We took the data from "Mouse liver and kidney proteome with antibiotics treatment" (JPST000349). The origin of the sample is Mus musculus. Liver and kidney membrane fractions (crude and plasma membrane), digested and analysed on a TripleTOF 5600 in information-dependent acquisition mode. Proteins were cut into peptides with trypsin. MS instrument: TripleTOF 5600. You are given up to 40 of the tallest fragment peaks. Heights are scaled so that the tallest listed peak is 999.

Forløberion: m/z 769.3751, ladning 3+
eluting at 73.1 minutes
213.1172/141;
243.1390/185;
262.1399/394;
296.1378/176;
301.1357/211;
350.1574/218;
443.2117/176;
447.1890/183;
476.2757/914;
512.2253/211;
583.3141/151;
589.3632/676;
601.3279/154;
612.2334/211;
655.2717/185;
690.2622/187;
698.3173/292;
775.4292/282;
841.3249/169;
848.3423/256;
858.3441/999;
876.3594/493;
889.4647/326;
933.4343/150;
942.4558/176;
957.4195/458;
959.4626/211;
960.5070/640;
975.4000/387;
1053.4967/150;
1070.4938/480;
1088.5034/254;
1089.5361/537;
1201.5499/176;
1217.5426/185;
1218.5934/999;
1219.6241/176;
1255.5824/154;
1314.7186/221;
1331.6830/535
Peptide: EPSFDNWVIEEANWLTLDK
Match confidence: confident, 99%
Mods: none
Chemical formula: C106H152N24O34
Calculated monoisotopic mass: 2305.0903 Da
Explained intensity: 68%
Bonds covered: 11 of 18
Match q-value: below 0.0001
Source protein: Glycine N-methyltransferase (Gnmt, Q9QXF8)
Species: Mus musculus
Measured neutral mass: 2305.103 Da
Order taken from the database: E1-N6, T16-L17, D18-K19
What each peak is: {"y2": 262.1399, "y4": 476.2757, "y5": 589.3632, "y6": 775.4292, "y7": 889.4647, "y8": 960.5070, "y9": 1089.5361, "y10": 1218.5934, "y11": 1331.6830, "b6": 690.2622, "b7": 876.3594, "b9": 1088.5034, "b10": 1217.5426, "y10-NH3": 1201.5499, "b7-H2O": 858.3441, "b8-H2O": 957.4195, "b9-H2O": 1070.4938, "internal IEEA": 443.2117, "internal PSFD": 447.1890}